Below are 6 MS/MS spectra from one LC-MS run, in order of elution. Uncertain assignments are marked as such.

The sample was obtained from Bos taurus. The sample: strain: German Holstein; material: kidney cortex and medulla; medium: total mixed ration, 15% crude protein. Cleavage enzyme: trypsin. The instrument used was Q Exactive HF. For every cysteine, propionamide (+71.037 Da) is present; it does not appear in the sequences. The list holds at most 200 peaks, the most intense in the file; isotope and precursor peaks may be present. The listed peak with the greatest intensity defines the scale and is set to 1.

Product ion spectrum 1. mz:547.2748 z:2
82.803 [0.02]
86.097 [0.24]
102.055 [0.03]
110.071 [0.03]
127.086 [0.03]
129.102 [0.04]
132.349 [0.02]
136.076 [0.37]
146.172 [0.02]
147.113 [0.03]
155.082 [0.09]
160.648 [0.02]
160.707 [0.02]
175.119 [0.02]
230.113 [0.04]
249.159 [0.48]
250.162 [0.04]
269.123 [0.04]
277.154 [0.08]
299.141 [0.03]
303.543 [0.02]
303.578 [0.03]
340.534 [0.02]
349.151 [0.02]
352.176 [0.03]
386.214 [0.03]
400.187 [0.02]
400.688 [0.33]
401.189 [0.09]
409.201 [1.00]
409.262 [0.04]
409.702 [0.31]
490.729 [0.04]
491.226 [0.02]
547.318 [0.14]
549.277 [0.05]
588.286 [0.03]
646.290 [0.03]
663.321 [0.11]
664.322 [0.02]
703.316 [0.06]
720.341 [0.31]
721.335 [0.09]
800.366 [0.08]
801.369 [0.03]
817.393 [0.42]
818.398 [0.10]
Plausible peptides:
* LYPGNYRPN	99%
Molecular formula: C50H72N14O14
Backbone bonds with an ion: 7 of 8
Interpreted peaks: imm(L/I) = 86.097, internal PG-CO = 127.086, imm(Y) = 136.076, internal PG = 155.082, y2 = 230.113, a2 = 249.159, a2 isotope = 250.162, internal PGN = 269.123, b2 = 277.154, y3 = 386.214, y7-NH3++ = 400.688, y7-NH3++ isotope = 401.189, y7++ = 409.201, y7++ isotope = 409.702, y8++ = 490.729, y8++ isotope = 491.226, y4 = 549.277, internal PGNYR = 588.286, y5-NH3 = 646.290, y5 = 663.321, y5 isotope = 664.322, y6-NH3 = 703.316, y6 = 720.341, y7-NH3 = 800.366, y7-NH3 isotope = 801.369, y7 = 817.393, y7 isotope = 818.398

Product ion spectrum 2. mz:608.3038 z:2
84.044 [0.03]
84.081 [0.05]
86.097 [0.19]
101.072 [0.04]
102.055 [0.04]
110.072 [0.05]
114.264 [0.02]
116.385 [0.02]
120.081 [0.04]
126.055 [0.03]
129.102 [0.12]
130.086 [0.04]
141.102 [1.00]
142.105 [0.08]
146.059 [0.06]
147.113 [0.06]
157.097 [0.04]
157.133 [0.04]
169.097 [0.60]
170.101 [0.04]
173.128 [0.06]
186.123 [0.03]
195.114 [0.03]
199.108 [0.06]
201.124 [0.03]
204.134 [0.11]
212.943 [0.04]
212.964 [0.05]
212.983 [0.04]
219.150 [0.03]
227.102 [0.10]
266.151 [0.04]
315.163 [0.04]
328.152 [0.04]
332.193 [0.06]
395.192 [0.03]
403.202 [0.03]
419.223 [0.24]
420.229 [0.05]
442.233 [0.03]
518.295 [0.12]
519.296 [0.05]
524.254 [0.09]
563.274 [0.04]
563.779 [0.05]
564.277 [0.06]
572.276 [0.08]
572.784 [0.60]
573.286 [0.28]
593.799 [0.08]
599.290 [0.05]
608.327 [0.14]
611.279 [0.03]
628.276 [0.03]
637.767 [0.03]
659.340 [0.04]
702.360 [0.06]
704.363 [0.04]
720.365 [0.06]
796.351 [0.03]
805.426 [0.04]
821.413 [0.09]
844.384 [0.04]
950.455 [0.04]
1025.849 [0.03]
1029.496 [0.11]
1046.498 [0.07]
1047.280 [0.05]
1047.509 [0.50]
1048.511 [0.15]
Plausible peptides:
* APPETW[Oxidation]VSQGK	75%
Interpreted peaks: imm(E-H2O) = 84.044, imm(K-NH3) = 84.081, imm(Q) = 101.072, imm(E) = 102.055, y1-H2O = 129.102, y1-NH3 = 130.086, a2 = 141.102, a2 isotope = 142.105, y1 = 147.113, b2 = 169.097, b2 isotope = 170.101, y2-H2O = 186.123, internal PP = 195.114, internal PE-CO = 199.108, y2 = 204.134, internal PE = 227.102, b3 = 266.151, y3-NH3 = 315.163, internal PET = 328.152, y3 = 332.193, b4 = 395.192, y4 = 419.223, y4 isotope = 420.229, y5 = 518.295, y5 isotope = 519.296, y9++ = 524.254, y10-H2O++ = 563.779, y10-NH3++ = 564.277, y10++ = 572.784, y10++ isotope = 573.286, y6-H2O = 702.360, y6 = 720.365, y7 = 821.413, y8 = 950.455, y9-H2O = 1029.496, y9 = 1047.509, y9 isotope = 1048.511

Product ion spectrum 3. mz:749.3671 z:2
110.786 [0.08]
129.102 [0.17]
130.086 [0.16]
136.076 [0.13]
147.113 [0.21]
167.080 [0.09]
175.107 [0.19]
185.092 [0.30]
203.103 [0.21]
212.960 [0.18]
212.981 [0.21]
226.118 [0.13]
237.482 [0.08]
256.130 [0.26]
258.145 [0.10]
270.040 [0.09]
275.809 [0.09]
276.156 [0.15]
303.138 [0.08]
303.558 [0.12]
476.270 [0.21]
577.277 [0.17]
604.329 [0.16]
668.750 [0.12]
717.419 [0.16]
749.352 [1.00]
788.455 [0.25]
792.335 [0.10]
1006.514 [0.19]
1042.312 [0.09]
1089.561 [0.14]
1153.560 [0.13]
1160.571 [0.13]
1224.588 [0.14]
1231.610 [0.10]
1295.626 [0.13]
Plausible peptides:
* TTAAM[Oxidation]W[Dioxidation]ALQTVEK	90%
Molecular formula: C64H104N16O23S
Backbone bonds with an ion: 10 of 12
Interpreted peaks: y1-H2O = 129.102, y1-NH3 = 130.086, y1 = 147.113, a2 = 175.107, b2-H2O = 185.092, b2 = 203.103, b3-H2O = 256.130, y2-H2O = 258.145, y2 = 276.156, y4 = 476.270, y9++ = 577.277, y5 = 604.329, y6 = 717.419, y7 = 788.455, y8 = 1006.514, y9-CH4SO = 1089.561, y9 = 1153.560, y10 = 1224.588, y11 = 1295.626

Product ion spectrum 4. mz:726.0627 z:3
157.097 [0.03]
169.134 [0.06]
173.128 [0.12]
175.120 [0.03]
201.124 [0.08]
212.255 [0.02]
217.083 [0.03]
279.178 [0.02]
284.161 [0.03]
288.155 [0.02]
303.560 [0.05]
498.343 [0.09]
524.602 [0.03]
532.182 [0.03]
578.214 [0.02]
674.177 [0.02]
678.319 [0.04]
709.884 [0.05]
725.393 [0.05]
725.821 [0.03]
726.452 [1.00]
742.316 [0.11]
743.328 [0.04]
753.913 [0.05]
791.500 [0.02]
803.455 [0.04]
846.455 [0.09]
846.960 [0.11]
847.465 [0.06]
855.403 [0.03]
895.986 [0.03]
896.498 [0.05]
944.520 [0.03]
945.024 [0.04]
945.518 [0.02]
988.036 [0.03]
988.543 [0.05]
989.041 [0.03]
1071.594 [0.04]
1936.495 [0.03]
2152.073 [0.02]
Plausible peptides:
* TVSPVSVSPIHGQGQVVENLK with an M+1 precursor	90%
Molecular formula: C95H159N27O31
Backbone bonds with an ion: 6 of 20
Interpreted peaks: a2 = 173.128, b2 = 201.124, internal VSP = 284.161, b3 = 288.155, y13++ = 709.884, y16++ = 846.455, y16++ isotope = 846.960, y16++ 2nd isotope = 847.465, y17++ = 895.986, y18++ = 944.520, y18++ isotope = 945.024, y18++ 2nd isotope = 945.518, y19++ = 988.036, y19++ isotope = 988.543, y19++ 2nd isotope = 989.041, y10 = 1071.594

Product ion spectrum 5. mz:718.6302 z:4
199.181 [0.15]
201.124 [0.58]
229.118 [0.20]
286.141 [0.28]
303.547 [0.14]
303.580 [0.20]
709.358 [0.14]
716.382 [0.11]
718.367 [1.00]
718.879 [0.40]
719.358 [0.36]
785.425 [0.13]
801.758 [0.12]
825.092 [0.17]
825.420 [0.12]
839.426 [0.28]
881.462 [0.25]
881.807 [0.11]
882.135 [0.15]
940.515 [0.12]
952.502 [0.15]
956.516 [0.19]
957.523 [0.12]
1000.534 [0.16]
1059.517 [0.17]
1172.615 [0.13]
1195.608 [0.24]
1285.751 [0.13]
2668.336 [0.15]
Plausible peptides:
* DLGLAQDSATSTKSPILLGSQAHQIYR with an M+1 precursor	60%
Interpreted peaks: a2 = 201.124, b2 = 229.118, b3 = 286.141, y5 = 716.382, y25+++ = 881.462, y18++ = 1000.534, y9 = 1059.517, y10 = 1172.615

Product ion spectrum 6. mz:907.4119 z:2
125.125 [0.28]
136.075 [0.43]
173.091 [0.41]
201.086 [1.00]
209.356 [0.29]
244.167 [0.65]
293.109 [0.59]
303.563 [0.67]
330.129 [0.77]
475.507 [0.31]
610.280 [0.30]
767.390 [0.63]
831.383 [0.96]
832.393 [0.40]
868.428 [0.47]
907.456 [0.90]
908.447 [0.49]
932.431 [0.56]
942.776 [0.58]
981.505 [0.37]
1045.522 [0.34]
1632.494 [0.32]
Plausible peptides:
* AEEYEFLTPM[Oxidation]E[Methyl]EAPK	20%
* AEEYEFLTPM[Oxidation]EE[Methyl]APK	20%
Too few site-determining ions to place the modification firmly.
Interpreted peaks for the first candidate: imm(Y) = 136.075, a2 = 173.091, b2 = 201.086, y2 = 244.167, internal EY = 293.109, b3 = 330.129, y7-CH4SO = 767.390, y7 = 831.383, y7 isotope = 832.393, y8 = 932.431, y9 = 1045.522